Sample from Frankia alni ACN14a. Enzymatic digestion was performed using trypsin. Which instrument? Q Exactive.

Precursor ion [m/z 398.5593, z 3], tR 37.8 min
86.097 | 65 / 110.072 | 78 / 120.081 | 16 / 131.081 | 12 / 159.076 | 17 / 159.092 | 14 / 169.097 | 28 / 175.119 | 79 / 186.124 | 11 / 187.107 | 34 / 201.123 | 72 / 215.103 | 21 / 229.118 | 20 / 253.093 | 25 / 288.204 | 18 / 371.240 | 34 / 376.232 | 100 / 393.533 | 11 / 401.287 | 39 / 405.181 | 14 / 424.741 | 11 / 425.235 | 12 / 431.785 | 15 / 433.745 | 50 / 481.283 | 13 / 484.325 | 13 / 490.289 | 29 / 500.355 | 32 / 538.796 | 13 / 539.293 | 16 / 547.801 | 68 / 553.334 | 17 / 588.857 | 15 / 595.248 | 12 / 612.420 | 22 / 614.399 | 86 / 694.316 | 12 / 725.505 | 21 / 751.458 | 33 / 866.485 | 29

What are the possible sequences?
VDLDHNVLIR, probability 99%

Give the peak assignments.
86.097 is immonium L/I; 110.072 is immonium H; 175.119 is y1; 187.107 is a2; 201.123 is int DL-CO; 215.103 is b2; 229.118 is int DL; 253.093 is int DH; 288.204 is y2; 376.232 is y6++; 401.287 is y3; 424.741 is y7-H2O++; 425.235 is y7-NH3++; 433.745 is y7++; 481.283 is y8-H2O++; 490.289 is y8++; 500.355 is y4; 538.796 is y9-H2O++; 539.293 is y9-NH3++; 547.801 is y9++; 614.399 is y5; 694.316 is b6; 751.458 is y6; 866.485 is y7